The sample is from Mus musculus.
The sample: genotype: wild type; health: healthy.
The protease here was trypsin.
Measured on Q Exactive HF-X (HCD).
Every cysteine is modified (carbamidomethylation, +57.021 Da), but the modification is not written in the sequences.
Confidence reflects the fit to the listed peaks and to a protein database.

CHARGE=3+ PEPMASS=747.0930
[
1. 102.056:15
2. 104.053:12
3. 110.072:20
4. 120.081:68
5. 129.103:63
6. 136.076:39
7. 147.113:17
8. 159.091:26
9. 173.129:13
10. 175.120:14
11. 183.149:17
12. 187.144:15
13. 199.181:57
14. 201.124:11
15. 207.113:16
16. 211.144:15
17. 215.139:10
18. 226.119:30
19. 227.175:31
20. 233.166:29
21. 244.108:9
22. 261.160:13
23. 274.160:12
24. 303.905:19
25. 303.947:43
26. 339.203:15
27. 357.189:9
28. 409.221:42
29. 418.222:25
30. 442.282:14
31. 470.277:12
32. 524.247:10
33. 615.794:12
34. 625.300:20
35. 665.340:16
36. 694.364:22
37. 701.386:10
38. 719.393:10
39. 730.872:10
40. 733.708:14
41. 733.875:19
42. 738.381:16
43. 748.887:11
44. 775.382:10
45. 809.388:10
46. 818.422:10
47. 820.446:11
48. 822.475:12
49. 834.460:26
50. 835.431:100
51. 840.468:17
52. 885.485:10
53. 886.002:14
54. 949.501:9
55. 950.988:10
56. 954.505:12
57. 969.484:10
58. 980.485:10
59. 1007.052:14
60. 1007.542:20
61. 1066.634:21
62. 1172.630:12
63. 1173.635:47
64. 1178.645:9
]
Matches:
1. LLGWIQNKLPQLPITN[Deamidated]FSR [99%]
Chemical formula: C105H167N27O27; Monoisotopic mass: 2238.2525 Da; Mass error: +2.1 ppm; Intensity explained: 49%; Cleavages seen: 9 of 18; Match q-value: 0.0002; Protein match: Filamin-A (Flna, Q8BTM8); Protein positions: 172-190; Species: Mus musculus; Measured neutral mass: 2238.257 Da
Ion assignments: {"imm(F)": 120.08, "imm(W)": 159.09, "y1": 175.12, "LP-CO internal": 183.15, "IT-CO internal": 187.14, "a2": 199.18, "LP internal": 211.14, "IT internal": 215.14, "PQ internal": 226.12, "b2": 227.18, "GW internal": 244.11, "LPQ internal": 339.20, "y3": 409.22, "y7²⁺": 418.22, "a4": 442.28, "b4": 470.28, "y4": 524.25, "y5": 625.30, "y6": 738.38, "y14-NH3²⁺": 820.45, "y7": 835.43, "y17²⁺": 1007.05, "b9": 1066.63, "y10": 1173.64}